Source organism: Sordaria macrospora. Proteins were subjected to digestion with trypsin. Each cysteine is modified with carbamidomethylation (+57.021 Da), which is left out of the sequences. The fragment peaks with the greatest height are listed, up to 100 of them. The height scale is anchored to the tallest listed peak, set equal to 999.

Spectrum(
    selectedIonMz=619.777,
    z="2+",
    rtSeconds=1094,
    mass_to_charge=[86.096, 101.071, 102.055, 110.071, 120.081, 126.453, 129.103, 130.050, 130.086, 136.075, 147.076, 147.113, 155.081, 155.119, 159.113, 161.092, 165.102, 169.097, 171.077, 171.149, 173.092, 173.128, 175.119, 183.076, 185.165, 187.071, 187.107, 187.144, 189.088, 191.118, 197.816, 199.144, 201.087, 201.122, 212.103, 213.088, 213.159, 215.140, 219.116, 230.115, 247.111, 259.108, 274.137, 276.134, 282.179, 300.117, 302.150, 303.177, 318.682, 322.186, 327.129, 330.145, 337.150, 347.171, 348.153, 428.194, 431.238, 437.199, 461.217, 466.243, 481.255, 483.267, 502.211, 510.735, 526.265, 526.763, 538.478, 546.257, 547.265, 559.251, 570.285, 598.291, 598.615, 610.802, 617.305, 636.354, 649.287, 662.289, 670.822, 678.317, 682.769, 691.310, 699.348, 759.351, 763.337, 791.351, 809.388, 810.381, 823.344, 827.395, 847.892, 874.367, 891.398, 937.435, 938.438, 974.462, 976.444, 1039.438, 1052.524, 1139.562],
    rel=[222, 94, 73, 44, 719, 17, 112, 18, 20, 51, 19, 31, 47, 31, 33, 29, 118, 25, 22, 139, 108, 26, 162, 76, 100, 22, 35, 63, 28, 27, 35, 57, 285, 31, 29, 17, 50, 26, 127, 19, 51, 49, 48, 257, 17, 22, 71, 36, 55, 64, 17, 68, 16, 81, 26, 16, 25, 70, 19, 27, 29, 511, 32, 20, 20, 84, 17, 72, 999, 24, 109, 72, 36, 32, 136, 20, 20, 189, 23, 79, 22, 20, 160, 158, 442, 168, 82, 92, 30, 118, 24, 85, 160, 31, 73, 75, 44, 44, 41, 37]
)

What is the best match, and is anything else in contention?
EAFQTDPM(ox)QR
Estimated probability: 0.99

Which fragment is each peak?
101.071 imm Q; 102.055 a1; 120.081 imm F; 173.092 a2; 175.119 y1; 183.076 b2-18; 201.087 b2; 213.088 int(DP); 276.134 int(FQ); 303.177 y2; 330.145 b3-18; 347.171 int(AFQ); 348.153 b3; 437.199 y7-18^2+; 483.267 y4-64; 510.735 y8-18^2+; 546.257 y9-18^2+; 547.265 y4; 559.251 b5-18; 598.291 y5-64; 662.289 y5; 763.337 y6; 827.395 y7-64; 874.367 y7-17; 891.398 y7; 974.462 y8-64

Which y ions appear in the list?
y1, y2, y4, y5, y6 and y7.

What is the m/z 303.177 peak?
The ion y2 accounts for m/z 303.177: the last 2 residues (QR), charge 1+.

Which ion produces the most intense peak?
m/z 547.265, ion y4, the last 4 residues (PMQR), charge 1+.

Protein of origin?
Polyketide synthase (SMACR_03130, A0A8S9A1B2), residues 470 to 479 (other genes whose proteins hold it: 1).